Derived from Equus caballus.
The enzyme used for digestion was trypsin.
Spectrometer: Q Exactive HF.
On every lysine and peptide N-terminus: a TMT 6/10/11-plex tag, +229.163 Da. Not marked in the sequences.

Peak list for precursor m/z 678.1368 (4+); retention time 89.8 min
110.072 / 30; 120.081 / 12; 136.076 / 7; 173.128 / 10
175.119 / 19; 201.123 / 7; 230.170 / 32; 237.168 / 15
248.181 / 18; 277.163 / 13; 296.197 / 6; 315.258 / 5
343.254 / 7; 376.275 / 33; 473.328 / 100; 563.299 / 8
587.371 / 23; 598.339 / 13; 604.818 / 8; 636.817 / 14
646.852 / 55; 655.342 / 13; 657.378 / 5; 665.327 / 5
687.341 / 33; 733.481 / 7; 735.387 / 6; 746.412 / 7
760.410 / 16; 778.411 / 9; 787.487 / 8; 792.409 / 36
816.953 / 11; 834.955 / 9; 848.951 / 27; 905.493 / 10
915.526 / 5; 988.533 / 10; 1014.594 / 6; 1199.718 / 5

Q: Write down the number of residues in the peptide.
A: 20 residues long.

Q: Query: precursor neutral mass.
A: The m/z less the proton mass (1.00728), all multiplied by 4, is 2708.518 Da.

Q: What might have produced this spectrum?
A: ENALM[+15.9949]ALHM[+15.9949]TPLLLLSLNPK
ID confidence: very high

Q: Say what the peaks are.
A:
| m/z | ion |
|---|---|
| 110.072 | imm. H |
| 173.128 | int. LS-28 |
| 201.123 | int. LS |
| 230.170 | whole tag |
| 237.168 | y2^2 |
| 376.275 | y1 |
| 473.328 | y2 |
| 563.299 | b8^2 |
| 587.371 | y3 |
| 636.817 | b9^2 |
| 657.378 | b4 |
| 687.341 | b10^2 |
| 787.487 | y5 |
| 792.409 | b12^2 |
| 848.951 | b13^2 |
| 905.493 | b14^2 |
| 988.533 | b7 |

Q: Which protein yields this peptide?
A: NADH-ubiquinone oxidoreductase chain 4 (MT-ND4, P48655), residues 433 to 452 (other genes whose proteins hold it: 2).

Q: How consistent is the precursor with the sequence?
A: Computed m/z 678.1416, giving -7.1 ppm error.

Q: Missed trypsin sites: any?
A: No, none.

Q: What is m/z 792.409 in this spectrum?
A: At m/z 792.409 the ion is b12^2, which denotes the first 12 residues (ENALMALHMTPL), charge 2+.